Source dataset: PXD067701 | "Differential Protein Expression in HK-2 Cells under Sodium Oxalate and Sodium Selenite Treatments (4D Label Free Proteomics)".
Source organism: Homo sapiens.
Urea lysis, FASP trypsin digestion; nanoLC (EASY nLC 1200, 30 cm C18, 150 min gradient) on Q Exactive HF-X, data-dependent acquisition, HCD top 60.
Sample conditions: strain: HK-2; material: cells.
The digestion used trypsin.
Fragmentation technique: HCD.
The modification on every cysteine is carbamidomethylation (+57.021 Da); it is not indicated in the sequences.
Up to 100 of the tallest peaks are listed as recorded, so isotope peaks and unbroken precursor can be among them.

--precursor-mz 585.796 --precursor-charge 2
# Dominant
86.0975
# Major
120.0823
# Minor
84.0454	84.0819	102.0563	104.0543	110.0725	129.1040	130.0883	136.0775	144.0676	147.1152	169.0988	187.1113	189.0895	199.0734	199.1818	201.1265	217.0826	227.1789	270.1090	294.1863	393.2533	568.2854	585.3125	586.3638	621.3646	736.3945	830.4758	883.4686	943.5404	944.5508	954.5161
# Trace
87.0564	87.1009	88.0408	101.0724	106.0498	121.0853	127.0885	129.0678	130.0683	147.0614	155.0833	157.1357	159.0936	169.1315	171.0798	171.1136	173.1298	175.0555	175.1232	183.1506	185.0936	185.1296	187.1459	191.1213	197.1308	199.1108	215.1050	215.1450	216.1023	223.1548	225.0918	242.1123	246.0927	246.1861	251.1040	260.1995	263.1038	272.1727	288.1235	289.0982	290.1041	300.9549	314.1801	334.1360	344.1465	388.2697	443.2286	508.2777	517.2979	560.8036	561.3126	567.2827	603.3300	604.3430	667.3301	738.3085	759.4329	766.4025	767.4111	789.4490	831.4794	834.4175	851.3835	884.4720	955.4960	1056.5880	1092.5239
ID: DTAFDLDVFK
Certainty: confident, 99%
PTMs: none
Calculated mass: 1169.5605 Da
Organism: Homo sapiens
Specificity: one end was not made by the enzyme
Residues the ladder does not order: D1-T2
Annotation:
84.0819	immonium K-NH3
86.0975	immonium L/I
87.1009	immonium L/I isotope
88.0408	a1
120.0823	immonium F
121.0853	immonium F isotope
129.1040	y1-H2O
130.0883	y1-NH3
147.1152	y1
187.1113	DV-CO internal
189.0895	a2
199.0734	b2-H2O
215.1050	DV internal
217.0826	b2
263.1038	FD internal
270.1090	b3-H2O
288.1235	b3
294.1863	y2
344.1465	DLD internal
393.2533	y3
508.2777	y4
604.3430	y5-NH3
621.3646	y5
736.3945	y6
883.4686	y7
884.4720	y7 isotope
954.5161	y8